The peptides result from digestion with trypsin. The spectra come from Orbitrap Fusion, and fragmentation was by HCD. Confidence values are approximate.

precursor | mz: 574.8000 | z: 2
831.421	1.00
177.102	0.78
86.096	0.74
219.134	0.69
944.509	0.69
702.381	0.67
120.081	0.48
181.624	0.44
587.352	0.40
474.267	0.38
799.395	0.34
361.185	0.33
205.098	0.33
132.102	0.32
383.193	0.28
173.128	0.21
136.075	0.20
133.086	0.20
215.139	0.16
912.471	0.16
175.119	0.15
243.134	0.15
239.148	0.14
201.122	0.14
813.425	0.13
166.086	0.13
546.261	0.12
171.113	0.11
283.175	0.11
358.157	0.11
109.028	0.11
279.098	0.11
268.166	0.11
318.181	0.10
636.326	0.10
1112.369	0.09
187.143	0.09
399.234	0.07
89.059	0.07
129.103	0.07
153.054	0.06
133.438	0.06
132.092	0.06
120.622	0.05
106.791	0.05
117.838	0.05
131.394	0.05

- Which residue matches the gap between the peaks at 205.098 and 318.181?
  Measured gap 113.083 versus residue mass 113.084: a match to leucine or isoleucine (L/I).

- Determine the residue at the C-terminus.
  R, that is, arginine.

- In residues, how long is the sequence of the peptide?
  Peptide length = 10 residues.

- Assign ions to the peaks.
  86.10,imm(L/I)
120.08,imm(F)
171.11,internal LG
175.12,y1
177.10,a2
205.10,b2
215.14,internal LE-CO
243.13,internal LE
318.18,b3
361.19,y3
474.27,y4
587.35,y5
702.38,y6
831.42,y7
944.51,y8

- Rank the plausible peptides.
  - GFLEDLLGER (99%)

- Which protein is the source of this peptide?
  (thale cress) hypothetical protein (AT9943_LOCUS9770, A0A7G2EEM9), residues 393 to 402; it is shared, with other genes numbering 3.